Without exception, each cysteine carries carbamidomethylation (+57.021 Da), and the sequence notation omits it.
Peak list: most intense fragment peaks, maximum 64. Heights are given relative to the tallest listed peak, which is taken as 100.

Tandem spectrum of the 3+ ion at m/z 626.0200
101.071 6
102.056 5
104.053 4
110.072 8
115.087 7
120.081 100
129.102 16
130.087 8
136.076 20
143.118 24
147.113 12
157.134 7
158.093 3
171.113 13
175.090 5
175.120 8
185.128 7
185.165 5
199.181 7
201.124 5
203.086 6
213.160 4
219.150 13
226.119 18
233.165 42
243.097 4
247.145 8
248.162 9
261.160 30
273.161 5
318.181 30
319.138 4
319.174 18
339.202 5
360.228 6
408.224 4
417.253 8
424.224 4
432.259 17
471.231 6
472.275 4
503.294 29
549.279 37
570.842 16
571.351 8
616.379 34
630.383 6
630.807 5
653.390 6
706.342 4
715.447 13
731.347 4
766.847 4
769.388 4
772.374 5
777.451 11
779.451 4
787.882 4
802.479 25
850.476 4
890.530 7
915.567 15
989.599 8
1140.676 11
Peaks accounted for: 175.120 y1, 319.174 y3, 432.259 y4, 503.294 y5, 616.379 y6, 715.447 y7, 802.479 y8, 915.567 y9, 1140.676 y11, 570.842 y11(2+), 779.451 y15(2+), 171.113 b2, 318.181 b3, 417.253 b4, 158.093 y1-17, 143.118 a2, 157.134 internal IA-28, 185.128 internal IA, 185.165 internal VI-28, 201.124 internal LS, 213.160 internal VI, 219.150 internal FV-28, 226.119 internal PQ, 233.165 internal IF-28, 247.145 internal FV, 261.160 internal IF, 319.138 internal FGN, 339.202 internal PQL, 360.228 internal IFV, 101.071 imm Q, 120.081 imm F
Candidate: GIFVFGNPQLSVIALGSR with an M+1 precursor, 85%; or GIFVFGN[Deamidated]PQLSVIALGSR, 5%
Either deamidation, or the instrument picked a heavier isotope.
PTMs: none; Elemental formula: C87H139N23O23; Theoretical neutral mass: 1874.0414 Da; Explained intensity: 67%; Bonds covered: 12 of 17; Protein: Sphingosine-1-phosphate lyase 1 (SGPL1, O95470); Observed mass: 1875.038 Da (M+1 peak)

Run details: The biological source of the sample is Homo sapiens. Recorded for this sample: material: cells; extract: HLA class I bound peptides (immunoprecipitation); fraction: SCX fraction 3. The technique used to fragment the peptides was HCD.